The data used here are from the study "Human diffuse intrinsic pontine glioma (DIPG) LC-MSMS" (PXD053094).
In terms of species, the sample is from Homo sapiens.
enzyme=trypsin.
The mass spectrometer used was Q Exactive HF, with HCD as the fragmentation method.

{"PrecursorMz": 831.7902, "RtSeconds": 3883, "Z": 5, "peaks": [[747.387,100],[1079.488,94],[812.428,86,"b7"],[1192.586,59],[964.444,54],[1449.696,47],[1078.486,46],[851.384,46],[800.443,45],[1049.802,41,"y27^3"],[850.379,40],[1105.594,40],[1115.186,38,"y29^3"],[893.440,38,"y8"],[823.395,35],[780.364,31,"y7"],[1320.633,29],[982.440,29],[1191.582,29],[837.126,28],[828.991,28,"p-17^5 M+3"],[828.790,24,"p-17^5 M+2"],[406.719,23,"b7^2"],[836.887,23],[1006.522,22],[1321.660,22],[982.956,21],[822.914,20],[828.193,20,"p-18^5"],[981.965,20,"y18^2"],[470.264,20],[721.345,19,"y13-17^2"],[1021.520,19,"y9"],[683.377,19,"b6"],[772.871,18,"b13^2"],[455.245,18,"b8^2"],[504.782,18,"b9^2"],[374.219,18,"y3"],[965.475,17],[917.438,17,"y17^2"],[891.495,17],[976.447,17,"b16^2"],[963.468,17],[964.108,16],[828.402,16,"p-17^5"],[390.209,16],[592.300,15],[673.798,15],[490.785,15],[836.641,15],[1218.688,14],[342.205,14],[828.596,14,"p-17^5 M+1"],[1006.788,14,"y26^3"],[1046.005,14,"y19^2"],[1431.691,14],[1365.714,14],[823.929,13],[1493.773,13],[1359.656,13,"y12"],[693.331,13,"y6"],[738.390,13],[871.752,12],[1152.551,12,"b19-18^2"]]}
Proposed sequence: RDKPSVEPVEEYDYEDLKESSNSVSNHQLSGFDQAR
Conf.: 0.90
Not ruled out: n/a
Calculated mass: 4153.9101 Da | Explained intensity: 36% | Backbone bonds with an ion: 16 of 35 | From protein: HBS1-like protein (HBS1L, Q9Y450) | Protein positions: 45-80 | Taxon: Homo sapiens | Residues whose order the peaks leave open: R1-V6, E11-D13, Y14-D16, S20-V24, S25-H27, G31-D33, Q34-R36